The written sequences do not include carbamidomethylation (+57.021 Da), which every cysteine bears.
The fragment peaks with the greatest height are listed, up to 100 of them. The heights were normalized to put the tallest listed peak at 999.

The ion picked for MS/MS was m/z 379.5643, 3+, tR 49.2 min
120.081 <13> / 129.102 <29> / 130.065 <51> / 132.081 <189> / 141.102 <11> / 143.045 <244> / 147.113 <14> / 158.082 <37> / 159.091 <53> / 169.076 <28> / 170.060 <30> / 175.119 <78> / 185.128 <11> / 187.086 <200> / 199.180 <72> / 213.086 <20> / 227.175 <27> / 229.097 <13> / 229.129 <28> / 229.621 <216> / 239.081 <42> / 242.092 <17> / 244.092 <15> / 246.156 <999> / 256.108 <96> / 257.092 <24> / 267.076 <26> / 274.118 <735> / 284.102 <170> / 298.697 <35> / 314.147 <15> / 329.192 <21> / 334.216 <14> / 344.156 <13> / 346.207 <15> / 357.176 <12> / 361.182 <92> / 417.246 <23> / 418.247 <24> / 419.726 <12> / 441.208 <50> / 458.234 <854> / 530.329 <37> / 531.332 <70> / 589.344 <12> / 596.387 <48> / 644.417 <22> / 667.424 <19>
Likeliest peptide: LNELAPVKPR [90%]
Chemical formula: C51H89N15O14
Matched intensity: 4%
Backbone bonds with an ion: 4 of 9
From protein: High affinity choline transporter 1 (Slc5a7, Q8BGY9)
Protein's organism: Mus musculus
Order taken from the database: L1-E3, P6-P9
Ion assignments:
| m/z | ion |
|---|---|
| 175.119 | y1 |
| 298.697 | y5++ |
| 334.216 | y6++ |
| 357.176 | b3 |
| 596.387 | y5 |
| 667.424 | y6 |

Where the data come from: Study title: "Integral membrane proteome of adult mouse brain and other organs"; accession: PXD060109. Origin (species): Mus musculus. Experimental condition: genotype: wild type; material: forebrain; extract: integral membrane fraction (carbonate-extracted); time: adult. The protease used was trypsin.